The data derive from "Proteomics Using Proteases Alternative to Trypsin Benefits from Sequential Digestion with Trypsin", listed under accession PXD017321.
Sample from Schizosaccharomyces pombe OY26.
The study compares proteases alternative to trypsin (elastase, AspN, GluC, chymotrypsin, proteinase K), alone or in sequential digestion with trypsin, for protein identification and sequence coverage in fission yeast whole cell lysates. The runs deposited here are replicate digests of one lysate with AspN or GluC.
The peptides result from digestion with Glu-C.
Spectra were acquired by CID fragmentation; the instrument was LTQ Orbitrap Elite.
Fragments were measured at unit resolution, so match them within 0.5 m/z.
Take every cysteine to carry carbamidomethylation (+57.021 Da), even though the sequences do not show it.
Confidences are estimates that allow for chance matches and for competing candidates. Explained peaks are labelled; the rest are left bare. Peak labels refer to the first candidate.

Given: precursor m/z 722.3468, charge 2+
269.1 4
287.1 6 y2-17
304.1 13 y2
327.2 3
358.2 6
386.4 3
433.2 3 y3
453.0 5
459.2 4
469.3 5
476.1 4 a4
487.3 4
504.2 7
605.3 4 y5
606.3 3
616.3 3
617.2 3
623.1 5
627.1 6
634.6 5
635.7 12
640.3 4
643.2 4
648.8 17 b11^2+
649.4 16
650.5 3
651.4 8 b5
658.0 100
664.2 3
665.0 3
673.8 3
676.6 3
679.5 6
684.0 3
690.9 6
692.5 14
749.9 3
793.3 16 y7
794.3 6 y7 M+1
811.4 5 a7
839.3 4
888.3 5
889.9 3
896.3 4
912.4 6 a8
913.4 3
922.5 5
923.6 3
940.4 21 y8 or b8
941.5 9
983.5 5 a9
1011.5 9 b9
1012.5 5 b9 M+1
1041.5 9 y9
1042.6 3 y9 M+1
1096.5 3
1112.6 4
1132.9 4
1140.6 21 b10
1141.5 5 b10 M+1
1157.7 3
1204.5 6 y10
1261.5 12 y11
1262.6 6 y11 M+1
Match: (+26)-RGYTFSTTAERE (90%)
PTMs: an acetaldehyde adduct on the N-terminus
Theoretical neutral mass: 1442.6790 Da
Matched intensity: 38%
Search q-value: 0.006
Protein match: Actin (act1, P10989)
Protein positions: 196-207
Protein's organism: Schizosaccharomyces pombe
Precursor neutral mass: 1442.679 Da
Stretches of unproven order: T4-F5, S6-T7, T8-A9